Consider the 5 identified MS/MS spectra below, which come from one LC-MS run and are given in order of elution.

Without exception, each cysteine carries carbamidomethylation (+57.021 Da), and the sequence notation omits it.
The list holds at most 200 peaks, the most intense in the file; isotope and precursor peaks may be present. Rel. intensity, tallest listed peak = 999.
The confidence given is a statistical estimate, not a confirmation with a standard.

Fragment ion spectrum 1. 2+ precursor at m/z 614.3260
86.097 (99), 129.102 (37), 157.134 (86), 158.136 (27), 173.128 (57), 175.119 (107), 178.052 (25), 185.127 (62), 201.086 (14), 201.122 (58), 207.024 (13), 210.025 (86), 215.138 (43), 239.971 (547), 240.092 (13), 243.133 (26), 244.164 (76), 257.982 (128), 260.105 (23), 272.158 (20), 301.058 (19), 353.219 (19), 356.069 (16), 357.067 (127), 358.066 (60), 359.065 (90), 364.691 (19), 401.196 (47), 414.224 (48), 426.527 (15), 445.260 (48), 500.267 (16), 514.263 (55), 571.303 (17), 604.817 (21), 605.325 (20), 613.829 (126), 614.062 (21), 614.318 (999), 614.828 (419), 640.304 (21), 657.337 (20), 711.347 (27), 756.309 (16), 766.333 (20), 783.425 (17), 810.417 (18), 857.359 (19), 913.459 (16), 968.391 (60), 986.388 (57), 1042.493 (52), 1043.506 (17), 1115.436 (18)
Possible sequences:
1. SLAEVAPDNRR, 99%
Precursor error: +0.6 ppm
Taxon: Pseudomonas aeruginosa
Order not shown by the fragments: S1-L2, P7-D8, N9-R10
Marked peaks: 614.318 [p 2+], 175.119 [y1], 86.097 [immonium L/I], 244.164 [a3], 201.122 [b2], 173.128 [a2], 514.263 [y9 2+], 445.260 [y3], 414.224 [y7 2+], 401.196 [b4], 711.347 [y6-NH3], 640.304 [y5-NH3], 657.337 [y5], 272.158 [b3], 364.691 [y6 2+], 810.417 [y7-NH3], 571.303 [b6], 500.267 [b5]

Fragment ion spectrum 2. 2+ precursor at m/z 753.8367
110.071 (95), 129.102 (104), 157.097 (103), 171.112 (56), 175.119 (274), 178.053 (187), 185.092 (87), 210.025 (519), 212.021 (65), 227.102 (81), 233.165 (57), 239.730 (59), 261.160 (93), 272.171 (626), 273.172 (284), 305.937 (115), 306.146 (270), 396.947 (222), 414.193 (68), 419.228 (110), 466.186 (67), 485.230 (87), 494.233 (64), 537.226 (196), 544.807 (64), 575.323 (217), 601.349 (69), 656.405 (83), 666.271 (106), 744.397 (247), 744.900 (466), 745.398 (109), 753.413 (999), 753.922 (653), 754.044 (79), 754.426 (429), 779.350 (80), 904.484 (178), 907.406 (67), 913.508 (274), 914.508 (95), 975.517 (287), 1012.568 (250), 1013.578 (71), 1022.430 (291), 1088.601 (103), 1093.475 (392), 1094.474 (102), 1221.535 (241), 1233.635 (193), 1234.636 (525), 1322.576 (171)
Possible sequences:
1. SPTQADQLEACMR, 99%
Precursor error: -0.9 ppm
Taxon: Pseudomonas aeruginosa
Order not shown by the fragments: S1-P2, C11-M12
Marked peaks: 1093.475 [y9], 1022.430 [y8], 175.119 [y1], 1221.535 [y10], 537.226 [y4], 1322.576 [y11], 666.271 [y5], 157.097 [a2], 1094.474 [y9 isotope], 185.092 [b2], 485.230 [b5], 779.350 [y6], 414.193 [b4], 466.186 [y3], 907.406 [y7]

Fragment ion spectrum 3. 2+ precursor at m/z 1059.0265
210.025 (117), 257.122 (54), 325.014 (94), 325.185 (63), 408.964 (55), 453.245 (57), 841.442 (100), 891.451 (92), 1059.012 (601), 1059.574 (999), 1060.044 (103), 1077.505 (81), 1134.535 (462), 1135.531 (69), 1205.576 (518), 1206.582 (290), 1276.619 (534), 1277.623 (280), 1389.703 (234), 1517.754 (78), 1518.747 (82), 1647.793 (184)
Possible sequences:
1. AGQTLEQLAAGGEGSLSDSVAR, 90%
Precursor error: -0.6 ppm
Taxon: Pseudomonas aeruginosa
Order not shown by the fragments: A1-Q3, T4-E6, G12-E13, G14-R22
Marked peaks: 1276.619 [y14], 1205.576 [y13], 1134.535 [y12], 1206.582 [y13 isotope], 1277.623 [y14 isotope], 1389.703 [y15], 841.442 [b8], 891.451 [y9], 1518.747 [y16 isotope], 1077.505 [y11], 1517.754 [y16], 1135.531 [y12 isotope], 453.245 [b5-H2O], 257.122 [b3]

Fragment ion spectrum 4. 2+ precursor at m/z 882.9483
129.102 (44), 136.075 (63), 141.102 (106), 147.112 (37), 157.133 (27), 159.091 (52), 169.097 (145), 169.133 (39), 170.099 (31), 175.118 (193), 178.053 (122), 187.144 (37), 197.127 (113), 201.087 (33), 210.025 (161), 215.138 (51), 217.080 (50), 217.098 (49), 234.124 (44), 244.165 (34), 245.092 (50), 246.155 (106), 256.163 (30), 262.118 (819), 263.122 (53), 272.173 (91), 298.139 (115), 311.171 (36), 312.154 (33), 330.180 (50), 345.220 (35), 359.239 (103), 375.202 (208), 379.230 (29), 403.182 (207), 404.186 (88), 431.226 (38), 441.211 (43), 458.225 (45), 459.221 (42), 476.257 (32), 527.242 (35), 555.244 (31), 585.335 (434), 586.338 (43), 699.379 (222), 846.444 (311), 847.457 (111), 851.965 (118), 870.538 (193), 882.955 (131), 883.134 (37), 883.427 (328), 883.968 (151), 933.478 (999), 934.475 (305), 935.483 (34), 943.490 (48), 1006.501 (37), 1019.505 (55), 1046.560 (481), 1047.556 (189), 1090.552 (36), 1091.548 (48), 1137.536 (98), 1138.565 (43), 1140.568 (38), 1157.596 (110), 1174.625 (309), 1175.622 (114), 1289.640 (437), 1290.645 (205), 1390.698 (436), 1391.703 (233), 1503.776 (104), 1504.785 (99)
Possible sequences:
1. FNLTDQLSFNPEIAR, 99%
Precursor error: -1.2 ppm
Taxon: Pseudomonas aeruginosa
Order not shown by the fragments: F1-N2, P11-E12
Marked peaks: 933.478 [y8], 262.118 [b2], 1046.560 [y9], 1289.640 [y11], 1390.698 [y12], 585.335 [y5], 846.444 [y7], 1174.625 [y10], 934.475 [y8 isotope], 1391.703 [y12 isotope], 699.379 [y6], 375.202 [b3], 1290.645 [y11 isotope], 175.118 [y1], 1047.556 [y9 isotope], 1175.622 [y10 isotope], 197.127 [int(LT-H2O)], 1157.596 [y10-NH3], 246.155 [y2], 1503.776 [y13], 359.239 [y3], 1504.785 [y13 isotope], 263.122 [b2 isotope], 215.138 [int(LT)], 217.080 [int(TD)], 245.092 [b2-NH3], 458.225 [int(LTDQ)], 234.124 [a2], 586.338 [y5 isotope], 459.221 [b4-NH3], 187.144 [int(LT-CO)], 935.483 [y8 2nd isotope]

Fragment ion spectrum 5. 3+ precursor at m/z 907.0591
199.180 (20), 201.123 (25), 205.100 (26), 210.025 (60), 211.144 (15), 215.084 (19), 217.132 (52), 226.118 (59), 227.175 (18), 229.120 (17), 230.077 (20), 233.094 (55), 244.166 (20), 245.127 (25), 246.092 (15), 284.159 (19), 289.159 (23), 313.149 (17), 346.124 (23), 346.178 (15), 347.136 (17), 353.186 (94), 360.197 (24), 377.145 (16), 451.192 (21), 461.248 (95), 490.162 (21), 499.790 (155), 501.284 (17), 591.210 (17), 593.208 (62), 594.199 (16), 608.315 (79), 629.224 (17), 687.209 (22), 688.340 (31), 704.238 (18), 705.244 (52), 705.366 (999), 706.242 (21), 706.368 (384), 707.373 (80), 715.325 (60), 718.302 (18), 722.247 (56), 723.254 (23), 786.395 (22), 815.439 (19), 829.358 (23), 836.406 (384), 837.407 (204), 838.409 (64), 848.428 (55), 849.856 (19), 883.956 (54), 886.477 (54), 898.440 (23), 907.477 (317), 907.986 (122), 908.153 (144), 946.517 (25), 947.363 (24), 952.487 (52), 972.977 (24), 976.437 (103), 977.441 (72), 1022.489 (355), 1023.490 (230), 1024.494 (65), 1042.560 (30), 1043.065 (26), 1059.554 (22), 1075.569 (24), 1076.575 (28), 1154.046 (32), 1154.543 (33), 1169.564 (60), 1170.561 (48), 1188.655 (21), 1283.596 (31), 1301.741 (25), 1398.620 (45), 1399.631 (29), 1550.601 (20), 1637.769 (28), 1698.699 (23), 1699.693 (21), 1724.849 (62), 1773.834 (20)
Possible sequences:
1. MTMNDEPQSSSLDNFWMPFTANR, 99%
Precursor error: +1.5 ppm
Taxon: Pseudomonas aeruginosa
Order not shown by the fragments: M1-T2, M3-D5, P7-Q8, S9-L12, N22-R23
Marked peaks: 705.366 [y6], 706.368 [y6 isotope], 836.406 [y7], 1022.489 [y8], 1023.490 [y8 isotope], 837.407 [y7 isotope], 461.248 [y4], 353.186 [y6 2+], 707.373 [y6 2nd isotope], 608.315 [y5], 1024.494 [y8 2nd isotope], 838.409 [y7 2nd isotope], 593.208 [b5], 1169.564 [y9], 226.118 [int(PQ)], 722.247 [b6], 233.094 [b2], 217.132 [int(PF-CO)], 1170.561 [y9 isotope], 1398.620 [y11], 1283.596 [y10], 688.340 [y6-NH3], 1399.631 [y11 isotope], 205.100 [a2], 245.127 [int(PF)], 201.123 [int(SL)], 360.197 [y3], 947.363 [b8], 346.124 [b3-H2O], 723.254 [b6 isotope], 289.159 [y2], 490.162 [int(MNDE)], 1550.601 [b14], 230.077 [int(ND)], 215.084 [b2-H2O], 704.238 [b6-H2O], 347.136 [int(TMN)], 313.149 [int(PQS)], 229.120 [int(LD)], 377.145 [int(DNF)], 346.178 [int(PFT)], 246.092 [int(MN)]

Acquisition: Material from Pseudomonas aeruginosa PAO1 was analysed. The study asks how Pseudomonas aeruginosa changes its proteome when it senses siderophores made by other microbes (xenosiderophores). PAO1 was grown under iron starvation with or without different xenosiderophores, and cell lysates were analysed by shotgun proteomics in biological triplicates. Cells lysed by sonication; protein precipitated with ammonium acetate in methanol, reduced, alkylated and digested with trypsin; nanoLC-MS/MS on an EASY-nLC 1000 with a Q Exactive Plus, label-free shotgun proteomics. Experimental condition: strain: PAO1; material: cell lysate; medium: iron-starvation medium. Protein digestion was performed with trypsin.